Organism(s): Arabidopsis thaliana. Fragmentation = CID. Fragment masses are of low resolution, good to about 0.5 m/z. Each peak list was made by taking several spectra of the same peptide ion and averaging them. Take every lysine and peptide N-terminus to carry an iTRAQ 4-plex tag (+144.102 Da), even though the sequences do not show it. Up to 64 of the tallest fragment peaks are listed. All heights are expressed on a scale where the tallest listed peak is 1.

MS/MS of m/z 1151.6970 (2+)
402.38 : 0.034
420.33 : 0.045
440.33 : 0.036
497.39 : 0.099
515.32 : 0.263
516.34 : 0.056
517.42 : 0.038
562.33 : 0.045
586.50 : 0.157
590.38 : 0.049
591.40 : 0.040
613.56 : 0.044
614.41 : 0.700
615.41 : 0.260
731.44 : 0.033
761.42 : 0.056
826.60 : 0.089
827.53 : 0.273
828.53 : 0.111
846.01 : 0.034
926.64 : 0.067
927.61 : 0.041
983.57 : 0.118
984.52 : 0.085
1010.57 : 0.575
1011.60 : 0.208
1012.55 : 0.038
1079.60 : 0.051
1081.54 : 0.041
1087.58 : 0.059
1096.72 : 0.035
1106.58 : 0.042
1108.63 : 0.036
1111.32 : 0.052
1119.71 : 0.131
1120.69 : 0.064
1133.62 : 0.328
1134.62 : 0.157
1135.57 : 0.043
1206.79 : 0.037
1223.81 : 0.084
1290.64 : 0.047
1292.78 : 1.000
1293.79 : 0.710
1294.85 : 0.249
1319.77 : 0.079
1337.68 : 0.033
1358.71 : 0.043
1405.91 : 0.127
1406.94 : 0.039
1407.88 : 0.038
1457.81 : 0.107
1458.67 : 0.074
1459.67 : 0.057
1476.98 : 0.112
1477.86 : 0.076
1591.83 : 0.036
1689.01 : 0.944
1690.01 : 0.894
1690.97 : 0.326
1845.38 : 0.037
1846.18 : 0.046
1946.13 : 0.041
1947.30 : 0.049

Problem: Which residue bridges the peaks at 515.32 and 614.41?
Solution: A residue mass of 99.07, that of valine (V), matches the observed gap of 99.09.

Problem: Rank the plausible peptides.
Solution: IVTGVPDAIPVIGSPLVELLR, 99%

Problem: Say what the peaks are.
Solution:
1292.78 y12
1689.01 y16
1690.01 y16 13C
1293.79 y12 13C
614.41 b5
1010.57 b9
515.32 b4
615.41 b5 13C
1011.60 b9 13C
586.50 a5
1405.91 y13
983.57 y9
1476.98 y14
497.39 b4-H2O
826.60 b7
984.52 y9 13C
1319.77 b12
1477.86 y14 13C
926.64 y8
516.34 b4 13C
1947.30 y19 13C
1358.71 b13-H2O
1946.13 y19
927.61 y8 13C
1406.94 y13 13C
1206.79 b11
440.33 b3-H2O
1591.83 y15
1096.72 y10

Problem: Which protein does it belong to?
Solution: Cytochrome b6 (petB, P56773), residues 150 to 170.

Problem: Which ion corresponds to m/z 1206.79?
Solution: m/z 1206.79 is b11: the first 11 residues (IVTGVPDAIPV), charge 1+.

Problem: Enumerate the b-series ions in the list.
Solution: b4, b5, b7, b9, b11 and b12.